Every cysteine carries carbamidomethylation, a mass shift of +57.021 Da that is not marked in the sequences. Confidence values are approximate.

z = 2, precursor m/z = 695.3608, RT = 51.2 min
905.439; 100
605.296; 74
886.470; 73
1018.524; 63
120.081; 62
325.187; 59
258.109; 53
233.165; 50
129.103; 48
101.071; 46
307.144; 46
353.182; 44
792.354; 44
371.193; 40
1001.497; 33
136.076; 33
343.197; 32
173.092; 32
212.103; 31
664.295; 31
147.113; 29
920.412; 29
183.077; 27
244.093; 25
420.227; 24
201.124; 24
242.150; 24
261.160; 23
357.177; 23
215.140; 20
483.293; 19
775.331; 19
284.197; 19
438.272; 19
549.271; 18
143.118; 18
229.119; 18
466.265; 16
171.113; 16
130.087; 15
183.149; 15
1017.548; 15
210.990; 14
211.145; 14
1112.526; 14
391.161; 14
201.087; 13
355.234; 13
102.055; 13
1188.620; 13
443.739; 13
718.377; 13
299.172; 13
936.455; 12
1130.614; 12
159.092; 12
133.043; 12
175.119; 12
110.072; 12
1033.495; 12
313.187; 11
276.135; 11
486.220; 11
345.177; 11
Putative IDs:
- IFQDPALPEMTK (95%)
Mods: none; Elemental formula: C63H100N14O19S; Calculated mass: 1388.7010 Da; Matched intensity: 30%; Cleavages seen: 6 of 11; Observed mass: 1388.707 Da
Ions assigned:
y1+: 147.113
y5+: 605.296
y6+: 718.377
y8+: 886.470
y8++: 443.739
y9+: 1001.497
b2+: 261.160
y1-H2O+: 129.103
y1-NH3+: 130.087
y10-NH3+: 1112.526
a2+: 233.165
internal FQD: 391.161
immonium Q: 101.071
immonium E: 102.055
immonium F: 120.081
Probably co-isolated: EAGLILQDELCK/2 at m/z 694.86, with b2+ 201.087, b3+ 258.109, y2+ 307.144, b4+ 371.193, y3+ 420.227, y4+ 549.271, y5+ 664.295, y6+ 792.354, y7+ 905.439, y8+ 1018.524

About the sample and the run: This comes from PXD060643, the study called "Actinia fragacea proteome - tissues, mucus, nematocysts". This sample is of Actinia fragacea origin. Sample conditions: extract: SDT buffer protein extract, trypsin digest. Digested with trypsin. The peptide ions were fragmented by HCD; the mass spectrometer was Q Exactive HF.